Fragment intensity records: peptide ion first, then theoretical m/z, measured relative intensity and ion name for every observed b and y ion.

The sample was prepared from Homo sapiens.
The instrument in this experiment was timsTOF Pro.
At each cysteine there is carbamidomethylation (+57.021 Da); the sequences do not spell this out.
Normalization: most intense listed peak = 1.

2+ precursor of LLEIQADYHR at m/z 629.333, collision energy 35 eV
227.175;0.459 b2
312.178;0.335 y2
356.218;0.323 b3
475.241;0.696 y3
590.268;0.261 y4
661.305;0.444 y5
789.364;1.000 y6
902.448;0.401 y7
1031.490;0.412 y8
1144.575;0.039 y9

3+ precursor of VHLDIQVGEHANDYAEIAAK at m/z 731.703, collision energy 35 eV
237.135;0.449 b2
350.219;0.436 b3
402.271;1.000 y4
465.246;0.442 b4
496.264;0.635 b9^2
531.314;0.058 y5
564.793;0.609 b10^2
578.330;0.699 b5
694.826;0.673 y13^2
706.388;0.744 b6
765.414;0.346 y7
831.897;0.667 b15^2
896.418;0.539 b16^2
922.445;1.000 y17^2
978.987;0.481 y18^2
994.484;0.570 y9
1047.516;0.289 y19^2
1065.521;0.647 y10
1199.617;0.506 b11
1202.580;0.404 y11

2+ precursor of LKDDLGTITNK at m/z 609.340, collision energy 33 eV
357.213;0.597 b3
362.203;0.948 y3
472.240;0.478 b4
475.287;1.000 y4
576.335;0.716 y5
585.324;0.813 b5
633.357;0.313 y6
743.393;0.179 b7
746.441;0.798 y7
856.477;0.507 b8
976.495;0.381 y9
1104.589;0.351 y10

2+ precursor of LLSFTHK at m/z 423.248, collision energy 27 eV
284.172;1.000 y2
314.207;0.616 b3
385.219;0.637 y3
532.288;0.158 y4
619.320;0.563 y5
732.404;0.879 y6